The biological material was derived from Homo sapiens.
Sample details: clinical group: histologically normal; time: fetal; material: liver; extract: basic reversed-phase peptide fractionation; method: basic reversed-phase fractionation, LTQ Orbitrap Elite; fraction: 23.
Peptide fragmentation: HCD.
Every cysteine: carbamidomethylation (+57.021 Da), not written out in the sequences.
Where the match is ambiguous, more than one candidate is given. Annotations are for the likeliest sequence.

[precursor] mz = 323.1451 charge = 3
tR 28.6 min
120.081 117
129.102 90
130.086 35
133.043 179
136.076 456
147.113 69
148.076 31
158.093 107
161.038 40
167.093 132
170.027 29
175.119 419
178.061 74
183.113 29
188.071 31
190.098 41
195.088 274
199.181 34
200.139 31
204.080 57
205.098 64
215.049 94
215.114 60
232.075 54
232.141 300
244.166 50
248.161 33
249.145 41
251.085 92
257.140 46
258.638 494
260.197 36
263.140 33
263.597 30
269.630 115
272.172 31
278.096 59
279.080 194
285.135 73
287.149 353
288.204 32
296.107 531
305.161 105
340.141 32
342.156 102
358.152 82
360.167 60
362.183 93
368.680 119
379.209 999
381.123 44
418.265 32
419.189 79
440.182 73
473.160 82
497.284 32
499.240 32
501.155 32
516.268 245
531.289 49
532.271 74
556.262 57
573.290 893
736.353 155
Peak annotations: 175.119 y1 +R, 232.141 y2 +G, 379.209 y3 +F, 516.268 y4 +H, 258.638 y4^2, 573.290 y5 +G, 287.149 y5^2, 736.353 y6 +Y, 368.680 y6^2, 232.075 b2 +AC, 158.093 y1-17, 215.114 y2-17, 362.183 y3-17, 499.240 y4-17, 556.262 y5-17, 360.167 y6-17^2, 440.182 y7-17^2, 204.080 a2, 167.093 int. GH-28, 195.088 int. GH, 205.098 int. FG, 257.140 int. HF-28, 285.135 int. HF, 342.156 int. GHF, 358.152 int. YGH, 381.123 int. CYG, 120.081 immonium F, 133.043 immonium C(cam), 136.076 immonium Y
Proposed peptide: ACYGHFGR 99%
Modifications: only the fixed ones; Chemical formula: C42H58N14O11S; Calculated mass: 966.4130 Da; Cleavages seen: 6 of 7; Organism: Homo sapiens; Measured neutral mass: 966.413 Da